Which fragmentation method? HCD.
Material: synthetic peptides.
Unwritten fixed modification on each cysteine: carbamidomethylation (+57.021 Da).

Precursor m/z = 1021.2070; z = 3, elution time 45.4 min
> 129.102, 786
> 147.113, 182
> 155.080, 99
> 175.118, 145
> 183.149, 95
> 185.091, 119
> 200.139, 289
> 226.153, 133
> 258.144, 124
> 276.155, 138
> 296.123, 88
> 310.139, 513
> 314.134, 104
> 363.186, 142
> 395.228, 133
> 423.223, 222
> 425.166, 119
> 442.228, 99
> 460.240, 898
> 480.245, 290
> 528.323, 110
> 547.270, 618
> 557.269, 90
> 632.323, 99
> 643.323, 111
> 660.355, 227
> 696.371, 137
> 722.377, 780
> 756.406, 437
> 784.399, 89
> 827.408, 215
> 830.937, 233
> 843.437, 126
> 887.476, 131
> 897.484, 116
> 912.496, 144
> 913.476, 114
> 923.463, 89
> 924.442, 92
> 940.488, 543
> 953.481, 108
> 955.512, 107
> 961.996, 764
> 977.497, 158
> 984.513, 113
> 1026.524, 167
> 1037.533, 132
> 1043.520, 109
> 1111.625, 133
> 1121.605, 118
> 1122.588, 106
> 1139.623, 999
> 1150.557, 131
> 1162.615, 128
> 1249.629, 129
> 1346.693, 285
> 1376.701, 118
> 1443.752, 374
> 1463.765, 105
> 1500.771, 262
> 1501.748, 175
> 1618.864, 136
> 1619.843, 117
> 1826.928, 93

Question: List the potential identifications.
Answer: AKPSPKASQMLPPDLGPPSFQNLLSPSEK
ID confidence: very strong

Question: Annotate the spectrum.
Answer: 147.113 y1, 276.155 y2, 363.186 y3, 460.240 y4, 547.270 y5, 660.355 y6, 887.476 y8, 1162.615 y10, 1249.629 y11, 1346.693 y12, 1443.752 y13, 722.377 y13++, 1500.771 y14, 913.476 y17++, 961.996 y18++, 200.139 b2, 1139.623 b11, 1618.864 b16, 129.102 y1-H2O, 258.144 y2-H2O, 442.228 y4-H2O, 643.323 y6-NH3, 756.406 y7-NH3, 953.481 y18-NH3++, 1121.605 b11-H2O, 1122.588 b11-NH3, 1111.625 a11, 155.080 internal-GP, 185.091 internal-PS, 226.153 internal-KP, 296.123 internal-PSE-H2O, 310.139 internal-PPD, 314.134 internal-PSE, 423.223 internal-LPPD, 480.245 internal-PPDLG, 557.269 internal-PPSFQ

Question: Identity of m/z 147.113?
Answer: m/z 147.113 is assigned as y1, that is, the last residue (K), charge 1+.

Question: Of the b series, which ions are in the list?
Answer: b2, b11 and b16.